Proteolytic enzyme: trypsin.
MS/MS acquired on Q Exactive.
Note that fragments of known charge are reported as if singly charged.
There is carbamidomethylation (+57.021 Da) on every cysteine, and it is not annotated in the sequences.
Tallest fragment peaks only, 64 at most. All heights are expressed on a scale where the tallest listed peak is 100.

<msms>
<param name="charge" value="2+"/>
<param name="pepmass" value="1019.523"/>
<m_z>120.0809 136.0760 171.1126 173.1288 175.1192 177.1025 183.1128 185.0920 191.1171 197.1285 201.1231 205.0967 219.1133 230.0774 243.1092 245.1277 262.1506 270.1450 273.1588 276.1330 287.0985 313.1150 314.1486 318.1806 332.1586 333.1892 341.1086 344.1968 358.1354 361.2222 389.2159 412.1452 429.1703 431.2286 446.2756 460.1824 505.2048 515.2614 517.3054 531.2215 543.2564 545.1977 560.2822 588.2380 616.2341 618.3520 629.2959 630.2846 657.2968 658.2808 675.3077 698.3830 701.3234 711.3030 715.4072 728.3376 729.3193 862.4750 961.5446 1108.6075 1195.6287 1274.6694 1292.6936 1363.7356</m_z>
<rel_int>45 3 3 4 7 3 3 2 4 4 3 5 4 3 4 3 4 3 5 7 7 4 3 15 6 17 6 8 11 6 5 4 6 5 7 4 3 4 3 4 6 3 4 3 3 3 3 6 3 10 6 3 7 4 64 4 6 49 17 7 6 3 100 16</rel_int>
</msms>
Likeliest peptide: LGFAGNDAPSFVFPTAIASR - very strong, 99%
Molecular formula: C94H140N24O27; Explained intensity: 84%; Backbone bonds with an ion: 16 of 19; Precursor neutral mass: 2037.031 Da; Order not fixed by the main ion series: L1-G2, G5-N6, P9-S10
Peak identities: 120.08 [imm. F], 171.11 [b2], 175.12 [y1], 177.10 [GF-CO internal], 185.09 [PS internal], 191.12 [FA-CO internal], 205.10 [GF internal], 219.11 [FA internal], 230.08 [ND internal], 243.11 [AGN internal], 245.13 [y2-NH3], 262.15 [y2], 270.15 [PTA internal], 276.13 [GFA internal], 287.10 [GND internal], 314.15 [PSF-H2O internal], 318.18 [b3], 332.16 [PSF internal], 333.19 [y3], 344.20 [VFP internal], 358.14 [AGND internal], 361.22 [a4], 389.22 [b4], 431.23 [PSFV internal], 446.28 [y4], 517.31 [y5], 543.26 [b6-NH3], 560.28 [b6], 618.35 [y6], 657.30 [b7-H2O], 658.28 [b7-NH3], 675.31 [b7], 698.38 [y7-NH3], 715.41 [y7], 728.34 [b8-H2O], 729.32 [b8-NH3], 862.48 [y8], 961.54 [y9], 1108.61 [y10], 1292.69 [y12], 1363.74 [y13]